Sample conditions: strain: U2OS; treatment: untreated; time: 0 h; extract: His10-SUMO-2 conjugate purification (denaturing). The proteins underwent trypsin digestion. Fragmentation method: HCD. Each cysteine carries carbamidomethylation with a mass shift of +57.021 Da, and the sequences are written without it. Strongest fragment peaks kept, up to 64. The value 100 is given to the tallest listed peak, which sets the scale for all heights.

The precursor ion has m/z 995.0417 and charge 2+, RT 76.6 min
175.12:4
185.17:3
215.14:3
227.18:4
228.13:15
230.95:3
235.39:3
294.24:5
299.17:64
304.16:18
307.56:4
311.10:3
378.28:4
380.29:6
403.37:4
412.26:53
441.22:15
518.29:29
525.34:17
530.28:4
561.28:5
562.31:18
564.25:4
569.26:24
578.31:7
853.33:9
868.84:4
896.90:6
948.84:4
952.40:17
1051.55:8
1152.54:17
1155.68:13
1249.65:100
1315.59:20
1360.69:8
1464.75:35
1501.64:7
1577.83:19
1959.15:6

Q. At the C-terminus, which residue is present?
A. R (arginine).

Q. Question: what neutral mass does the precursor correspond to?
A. It comes to 1988.069 Da, via (m/z − 1.00728) × 2.

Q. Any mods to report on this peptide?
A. Yes. To be listed: carbamylation on the N-terminus.

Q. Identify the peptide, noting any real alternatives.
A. (+43.01)-ALAILSQPTPSLVVDHER (confidence 99%)

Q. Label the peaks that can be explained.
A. {"175.12": "y1", "227.18": "int. IL", "228.13": "b2", "299.17": "b3", "304.16": "y2", "412.26": "b4", "441.22": "y3", "525.34": "b5", "1051.55": "y9", "1249.65": "y11", "1360.69": "y12-NH3", "1464.75": "y13", "1577.83": "y14"}